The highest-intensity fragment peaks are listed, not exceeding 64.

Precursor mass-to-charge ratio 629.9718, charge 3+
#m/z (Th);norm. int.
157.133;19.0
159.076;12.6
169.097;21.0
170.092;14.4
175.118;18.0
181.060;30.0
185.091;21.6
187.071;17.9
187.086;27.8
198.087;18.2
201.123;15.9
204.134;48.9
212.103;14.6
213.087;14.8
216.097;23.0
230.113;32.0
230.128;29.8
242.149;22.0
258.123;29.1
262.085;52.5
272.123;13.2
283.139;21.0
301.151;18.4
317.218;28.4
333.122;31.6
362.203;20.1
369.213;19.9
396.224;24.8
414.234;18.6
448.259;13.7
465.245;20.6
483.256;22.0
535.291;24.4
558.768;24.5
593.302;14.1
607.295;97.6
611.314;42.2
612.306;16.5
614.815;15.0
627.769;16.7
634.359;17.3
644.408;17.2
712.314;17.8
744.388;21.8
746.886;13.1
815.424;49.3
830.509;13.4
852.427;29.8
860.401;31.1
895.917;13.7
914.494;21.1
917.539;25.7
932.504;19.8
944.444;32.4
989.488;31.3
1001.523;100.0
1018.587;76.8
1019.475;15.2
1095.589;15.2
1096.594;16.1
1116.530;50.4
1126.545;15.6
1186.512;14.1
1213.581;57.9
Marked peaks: 204.134 y2 +GK | 317.218 y3 +L | 448.259 y4 +M | 535.291 y5 +S | 634.359 y6 +V | 852.427 y8 +SM | 989.488 y9 +H | 1126.545 y10 +H | 1213.581 y11 +S | 607.295 y11++ | 860.401 y16++ | 895.917 y17++ +A | 169.097 b2 +PA | 627.769 b12++ | 944.444 prec++ | 198.087 internal ASG-H2O | 216.097 internal ASG
Proposed sequence: PASGNTFSHHSMVSMLGK
Match probability: 0.90
Error: +8.9 ppm | Cleavages seen: 11 of 17 | Cleavage: one end was not made by the enzyme

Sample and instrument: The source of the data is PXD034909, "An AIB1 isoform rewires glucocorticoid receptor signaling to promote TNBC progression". The origin of the sample is Homo sapiens. Conditions of this sample: strain: HEK-293T; material: cells; genotype: transient overexpression of murine AIB1 exon 5 skipped isoform (AIB1∆5); time: 24 h after transfection; treatment: pull-down with anti-AIB1 antibody; extract: AIB1 immunoprecipitate. Proteolytic enzyme: trypsin. Acquisition: HCD on Orbitrap Fusion Lumos.